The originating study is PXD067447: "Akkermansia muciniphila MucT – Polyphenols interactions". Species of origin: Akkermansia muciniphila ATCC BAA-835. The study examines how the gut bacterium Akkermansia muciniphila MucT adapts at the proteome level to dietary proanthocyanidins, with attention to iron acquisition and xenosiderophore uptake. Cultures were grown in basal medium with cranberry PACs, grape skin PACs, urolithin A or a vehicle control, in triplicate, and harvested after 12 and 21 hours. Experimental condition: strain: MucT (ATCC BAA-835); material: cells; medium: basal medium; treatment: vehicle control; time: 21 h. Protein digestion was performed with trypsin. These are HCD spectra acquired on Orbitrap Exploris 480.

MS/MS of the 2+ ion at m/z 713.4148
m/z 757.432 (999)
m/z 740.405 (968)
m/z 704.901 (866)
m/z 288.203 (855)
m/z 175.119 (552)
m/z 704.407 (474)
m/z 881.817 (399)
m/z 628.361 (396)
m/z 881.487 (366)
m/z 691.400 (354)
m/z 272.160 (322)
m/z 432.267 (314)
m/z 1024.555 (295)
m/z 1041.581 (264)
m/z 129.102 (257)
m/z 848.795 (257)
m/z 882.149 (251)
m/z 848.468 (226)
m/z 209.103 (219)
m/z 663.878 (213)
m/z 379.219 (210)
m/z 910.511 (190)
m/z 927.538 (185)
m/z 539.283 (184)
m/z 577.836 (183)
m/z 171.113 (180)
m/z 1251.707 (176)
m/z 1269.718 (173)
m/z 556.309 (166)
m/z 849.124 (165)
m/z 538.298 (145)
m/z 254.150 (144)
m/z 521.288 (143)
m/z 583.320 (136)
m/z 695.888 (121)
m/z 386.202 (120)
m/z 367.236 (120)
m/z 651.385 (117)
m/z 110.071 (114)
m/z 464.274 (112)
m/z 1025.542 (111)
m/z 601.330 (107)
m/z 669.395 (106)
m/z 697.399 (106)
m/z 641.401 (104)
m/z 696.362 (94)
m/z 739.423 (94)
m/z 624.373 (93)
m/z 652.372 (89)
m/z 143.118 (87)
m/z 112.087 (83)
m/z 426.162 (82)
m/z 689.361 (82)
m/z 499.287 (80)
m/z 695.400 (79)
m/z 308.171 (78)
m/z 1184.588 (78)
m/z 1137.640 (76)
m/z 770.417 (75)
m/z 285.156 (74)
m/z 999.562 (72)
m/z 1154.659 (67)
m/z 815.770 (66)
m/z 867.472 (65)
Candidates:
#1 VATLNGIPVETRR (99%)
Chemical formula: C61H108N20O19
Calculated monoisotopic mass: 1424.8100 Da
Error: +3.6 ppm
Protein's organism: Akkermansia muciniphila
Neutral mass: 1424.815 Da
Residues the ladder does not order: P8-E10, T11-R12
Marked peaks:
m/z 757.432 (999) "y6"
m/z 740.405 (968) "y6-NH3"
m/z 704.901 (866) "precursor-NH3++"
m/z 288.203 (855) "?"
m/z 175.119 (552) "y1"
m/z 704.407 (474) "precursor-H2O++"
m/z 881.817 (399) "?"
m/z 628.361 (396) "y11++"
m/z 881.487 (366) "?"
m/z 691.400 (354) "?"
m/z 272.160 (322) "b3"
m/z 432.267 (314) "y3"
m/z 1024.555 (295) "y9-NH3"
m/z 1041.581 (264) "y9"
m/z 129.102 (257) "?"
m/z 848.795 (257) "?"
m/z 882.149 (251) "?"
m/z 848.468 (226) "?"
m/z 209.103 (219) "?"
m/z 663.878 (213) "y12++"
m/z 379.219 (210) "y6++"
m/z 910.511 (190) "y8-NH3"
m/z 927.538 (185) "y8"
m/z 539.283 (184) "b6-NH3"
m/z 577.836 (183) "y10++"
m/z 171.113 (180) "b2"
m/z 1251.707 (176) "b12"
m/z 1269.718 (173) "?"
m/z 556.309 (166) "b6"
m/z 849.124 (165) "?"
m/z 538.298 (145) "b6-H2O"
m/z 254.150 (144) "b3-H2O"
m/z 521.288 (143) "y9++"
m/z 583.320 (136) "int(PVETR)"
m/z 695.888 (121) "?"
m/z 386.202 (120) "int(TLNG)"
m/z 367.236 (120) "b4-H2O"
m/z 651.385 (117) "b7-H2O"
m/z 110.071 (114) "?"
m/z 464.274 (112) "y8++"
m/z 1025.542 (111) "?"
m/z 601.330 (107) "?"
m/z 669.395 (106) "b7"
m/z 697.399 (106) "?"
m/z 641.401 (104) "a7"
m/z 696.362 (94) "?"
m/z 739.423 (94) "y6-H2O"
m/z 624.373 (93) "?"
m/z 652.372 (89) "b7-NH3"
m/z 143.118 (87) "a2"
m/z 112.087 (83) "immonium R-NH3"
m/z 426.162 (82) "?"
m/z 689.361 (82) "?"
m/z 499.287 (80) "b5"
m/z 695.400 (79) "?"
m/z 308.171 (78) "?"
m/z 1184.588 (78) "?"
m/z 1137.640 (76) "y10-NH3"
m/z 770.417 (75) "?"
m/z 285.156 (74) "int(LNG)"
m/z 999.562 (72) "?"
m/z 1154.659 (67) "y10"
m/z 815.770 (66) "?"
m/z 867.472 (65) "?"